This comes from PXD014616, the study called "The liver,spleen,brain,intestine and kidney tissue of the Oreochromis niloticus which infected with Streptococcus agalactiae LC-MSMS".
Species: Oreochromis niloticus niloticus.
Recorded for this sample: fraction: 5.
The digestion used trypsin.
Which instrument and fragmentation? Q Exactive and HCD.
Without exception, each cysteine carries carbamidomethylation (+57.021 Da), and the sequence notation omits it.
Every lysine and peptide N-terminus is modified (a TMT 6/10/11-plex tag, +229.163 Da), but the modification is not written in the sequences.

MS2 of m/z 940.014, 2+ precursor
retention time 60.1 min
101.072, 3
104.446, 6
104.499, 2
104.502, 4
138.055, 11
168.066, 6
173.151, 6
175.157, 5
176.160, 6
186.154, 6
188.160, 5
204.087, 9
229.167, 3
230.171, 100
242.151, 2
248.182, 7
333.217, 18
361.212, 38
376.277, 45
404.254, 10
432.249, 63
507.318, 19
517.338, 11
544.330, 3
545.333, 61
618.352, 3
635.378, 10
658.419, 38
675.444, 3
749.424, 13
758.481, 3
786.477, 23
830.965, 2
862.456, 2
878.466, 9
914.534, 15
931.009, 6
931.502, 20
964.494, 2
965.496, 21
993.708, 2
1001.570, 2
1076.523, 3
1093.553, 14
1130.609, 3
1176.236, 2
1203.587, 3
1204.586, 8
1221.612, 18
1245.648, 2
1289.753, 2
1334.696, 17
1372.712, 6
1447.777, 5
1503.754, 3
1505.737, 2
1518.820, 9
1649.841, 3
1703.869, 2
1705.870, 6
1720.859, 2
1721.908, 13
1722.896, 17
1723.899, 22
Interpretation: MALLQQSENQMK
Match confidence: very high
Chemical formula: C74[13C]8H141N19[15N]2O24S2 | Monoisotopic mass: 1878.0109 Da | Backbone bonds with an ion: 11 of 11 | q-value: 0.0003 | Taxon: Oreochromis niloticus | Precursor neutral mass: 1878.013 Da | Order taken from the database: none
Fragment ions:
230.171: cleaved tag
432.249: b2
545.333: b3
376.277: y1
361.212: b1
658.419: b4
786.477: b5
965.496: y6
931.502: prec-NH3++
507.318: y2
333.217: a1
1221.612: y8
1334.696: y9
914.534: b6
1093.553: y7
749.424: y4
517.338: a3
635.378: y3
404.254: a2
1518.820: y11
878.466: y5
1204.586: y8-NH3
931.009: prec-H2O++
1372.712: b10
1447.777: y10
1130.609: b8
758.481: a5
1076.523: y7-NH3
101.072: immonium Q
1503.754: b11
618.352: y3-NH3
1001.570: b7
242.151: internal LQ